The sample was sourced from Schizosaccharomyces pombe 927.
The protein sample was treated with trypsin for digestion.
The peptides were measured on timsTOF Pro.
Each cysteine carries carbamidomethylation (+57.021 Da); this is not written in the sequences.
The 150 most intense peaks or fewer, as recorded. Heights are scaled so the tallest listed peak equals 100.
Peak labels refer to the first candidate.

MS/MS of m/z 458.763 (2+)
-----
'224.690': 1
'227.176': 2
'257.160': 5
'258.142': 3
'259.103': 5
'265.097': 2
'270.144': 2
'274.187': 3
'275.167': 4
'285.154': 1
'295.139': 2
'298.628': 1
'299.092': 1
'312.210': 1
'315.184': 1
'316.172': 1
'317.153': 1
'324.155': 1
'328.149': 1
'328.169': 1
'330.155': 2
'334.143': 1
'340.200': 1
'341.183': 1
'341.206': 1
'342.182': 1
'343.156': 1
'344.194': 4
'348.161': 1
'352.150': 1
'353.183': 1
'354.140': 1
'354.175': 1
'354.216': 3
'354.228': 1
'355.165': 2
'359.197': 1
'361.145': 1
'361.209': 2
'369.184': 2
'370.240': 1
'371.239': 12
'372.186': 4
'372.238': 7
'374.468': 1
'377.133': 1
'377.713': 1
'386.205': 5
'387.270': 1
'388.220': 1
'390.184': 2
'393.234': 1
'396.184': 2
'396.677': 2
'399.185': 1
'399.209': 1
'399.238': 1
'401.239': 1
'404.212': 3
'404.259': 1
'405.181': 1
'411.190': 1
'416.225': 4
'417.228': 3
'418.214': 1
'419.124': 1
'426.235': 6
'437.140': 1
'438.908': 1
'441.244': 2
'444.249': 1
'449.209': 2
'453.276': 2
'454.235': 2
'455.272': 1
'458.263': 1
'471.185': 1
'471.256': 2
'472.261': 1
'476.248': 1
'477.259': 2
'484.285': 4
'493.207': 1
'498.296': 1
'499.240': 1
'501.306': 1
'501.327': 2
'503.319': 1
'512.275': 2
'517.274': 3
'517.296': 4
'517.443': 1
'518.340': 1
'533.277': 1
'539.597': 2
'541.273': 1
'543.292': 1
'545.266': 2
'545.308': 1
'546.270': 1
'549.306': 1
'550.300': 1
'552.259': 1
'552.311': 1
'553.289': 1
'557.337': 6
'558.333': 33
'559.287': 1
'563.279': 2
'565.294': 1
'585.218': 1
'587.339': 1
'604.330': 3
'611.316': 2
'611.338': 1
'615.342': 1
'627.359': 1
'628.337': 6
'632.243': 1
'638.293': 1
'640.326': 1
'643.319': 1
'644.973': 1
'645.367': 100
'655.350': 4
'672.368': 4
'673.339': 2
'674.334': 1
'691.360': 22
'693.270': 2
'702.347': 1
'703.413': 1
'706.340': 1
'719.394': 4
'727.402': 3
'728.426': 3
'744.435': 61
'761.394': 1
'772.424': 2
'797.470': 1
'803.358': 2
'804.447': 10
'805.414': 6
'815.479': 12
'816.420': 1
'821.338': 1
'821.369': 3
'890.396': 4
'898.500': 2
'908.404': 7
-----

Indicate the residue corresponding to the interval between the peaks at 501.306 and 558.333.
Gap of 57.027 observed, consistent with residue mass 57.021 for glycine (G).

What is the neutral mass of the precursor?
Using (m/z − 1.00728) × 2, the mass is 915.511 Da.

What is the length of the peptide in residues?
The peptide is 9 residues long.

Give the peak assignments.
y2 at 274.187, y3 at 387.270, y4 at 501.306, y5 at 558.333, y6 at 645.367, y7 at 744.435, y8 at 815.479, b4 at 359.197, y2-NH3 at 257.160, y3-NH3 at 370.240, y4-NH3 at 484.285, y6-H2O at 627.359, y6-NH3 at 628.337, y7-NH3 at 727.402, y8-H2O at 797.470, y8-H2O^2 at 399.238, b4-H2O at 341.183, AVS internal at 258.142, SGN internal at 259.103, GNL internal at 285.154, SGNL internal at 372.186

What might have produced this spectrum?
1. TAVSGNLVR - very strong
Further peaks fit a co-eluting peptide: IISSIEQK (2+, m/z 459.27): b2 at 227.176, b4 at 401.239, y3 at 404.212, y4 at 517.296, y5 at 604.330, y6 at 691.360, y7 at 804.447